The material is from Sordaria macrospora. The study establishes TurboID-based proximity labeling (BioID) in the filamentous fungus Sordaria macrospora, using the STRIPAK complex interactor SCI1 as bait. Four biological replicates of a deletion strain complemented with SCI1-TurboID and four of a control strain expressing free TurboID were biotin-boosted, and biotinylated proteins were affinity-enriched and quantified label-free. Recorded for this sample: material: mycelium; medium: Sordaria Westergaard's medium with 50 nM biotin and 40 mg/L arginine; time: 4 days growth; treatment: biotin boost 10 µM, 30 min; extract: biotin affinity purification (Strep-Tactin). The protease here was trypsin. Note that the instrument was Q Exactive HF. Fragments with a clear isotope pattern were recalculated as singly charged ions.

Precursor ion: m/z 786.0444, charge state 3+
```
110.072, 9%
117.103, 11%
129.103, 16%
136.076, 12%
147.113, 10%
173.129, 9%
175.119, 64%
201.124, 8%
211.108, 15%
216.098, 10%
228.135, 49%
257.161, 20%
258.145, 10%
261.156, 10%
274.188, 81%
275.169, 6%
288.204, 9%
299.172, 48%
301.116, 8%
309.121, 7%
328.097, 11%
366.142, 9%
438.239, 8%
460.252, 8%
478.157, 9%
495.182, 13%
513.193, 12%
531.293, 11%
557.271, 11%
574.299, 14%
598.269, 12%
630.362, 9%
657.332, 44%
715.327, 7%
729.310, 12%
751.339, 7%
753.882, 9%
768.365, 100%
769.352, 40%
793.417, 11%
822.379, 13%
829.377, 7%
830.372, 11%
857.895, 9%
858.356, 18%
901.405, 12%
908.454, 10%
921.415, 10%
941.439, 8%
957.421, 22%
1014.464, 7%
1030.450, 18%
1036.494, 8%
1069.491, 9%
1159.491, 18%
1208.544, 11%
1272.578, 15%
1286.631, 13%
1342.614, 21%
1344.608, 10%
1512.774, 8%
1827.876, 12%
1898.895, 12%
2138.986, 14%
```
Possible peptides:
1) LSQEALAHGNHQIVEMC(cam)YQK	0.99
Mass error: +0.6 ppm | Explained intensity: 26% | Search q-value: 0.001 | From protein: Coatomer subunit alpha (SMACR_03535, A0A8S8ZZB5) | Location: 689-708 | Organism: Sordaria macrospora | Observed mass: 2355.111 Da | Order not shown by the fragments: L1-S2, Q3-E4, H8-Q12
Interpreted peaks:
mz,ion
957.421,y7
257.161,y2-H2O
858.356,y6
129.103,y1-H2O
211.108,y3-NH3++
2138.986,y18-NH3
822.379,y13++
1286.631,b12
1827.876,y15
136.076,Y immonium
729.310,y5
1898.895,y16
598.269,y4
258.145,y2-NH3
147.113,y1
1069.491,y18-H2O++
173.129,a2
857.895,y14++
110.072,H immonium
438.239,y3
941.439,y16-NH3++
201.124,b2
275.169,y2